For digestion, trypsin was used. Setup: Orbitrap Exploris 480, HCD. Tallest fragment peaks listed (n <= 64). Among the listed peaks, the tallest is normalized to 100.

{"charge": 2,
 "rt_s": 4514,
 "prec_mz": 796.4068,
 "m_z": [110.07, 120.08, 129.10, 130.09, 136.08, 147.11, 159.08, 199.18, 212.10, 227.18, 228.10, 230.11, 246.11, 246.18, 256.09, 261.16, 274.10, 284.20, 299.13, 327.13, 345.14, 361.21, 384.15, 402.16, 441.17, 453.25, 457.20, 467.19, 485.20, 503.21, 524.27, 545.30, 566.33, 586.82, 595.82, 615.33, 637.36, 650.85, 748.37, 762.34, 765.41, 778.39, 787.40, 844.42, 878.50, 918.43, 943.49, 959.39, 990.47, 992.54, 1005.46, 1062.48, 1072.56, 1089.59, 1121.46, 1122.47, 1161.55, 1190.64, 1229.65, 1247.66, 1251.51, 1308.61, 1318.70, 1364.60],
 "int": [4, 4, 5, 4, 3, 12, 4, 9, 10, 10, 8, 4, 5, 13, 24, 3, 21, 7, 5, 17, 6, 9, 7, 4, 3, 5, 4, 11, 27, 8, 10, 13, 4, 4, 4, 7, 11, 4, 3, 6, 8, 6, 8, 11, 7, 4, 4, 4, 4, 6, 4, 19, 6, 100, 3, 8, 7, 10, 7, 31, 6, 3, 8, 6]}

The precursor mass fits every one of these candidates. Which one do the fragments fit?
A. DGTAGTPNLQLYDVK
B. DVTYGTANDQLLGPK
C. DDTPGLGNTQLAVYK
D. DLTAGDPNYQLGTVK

A.

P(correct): 0.99
Peaks accounted for: 129.10 [y1-H2O], 130.09 [y1-NH3], 136.08 [imm(Y)], 147.11 [y1], 159.08 [internal-GT], 212.10 [internal-PN], 230.11 [internal-GTA], 246.11 [a3], 246.18 [y2], 256.09 [b3-H2O], 274.10 [b3], 327.13 [b4-H2O], 345.14 [b4], 361.21 [y3], 384.15 [b5-H2O], 402.16 [b5], 453.25 [internal-PNLQ], 485.20 [b6-H2O], 503.21 [b6], 524.27 [y4], 545.30 [y9 2+], 566.33 [internal-PNLQL], 586.82 [y10-H2O 2+], 595.82 [y10 2+], 615.33 [y11-H2O 2+], 637.36 [y5], 650.85 [y12-H2O 2+], 765.41 [y6], 787.40 [precursor-H2O 2+], 878.50 [y7], 992.54 [y8], 1072.56 [y9-NH3], 1089.59 [y9], 1190.64 [y10], 1229.65 [y11-H2O], 1247.66 [y11], 1318.70 [y12]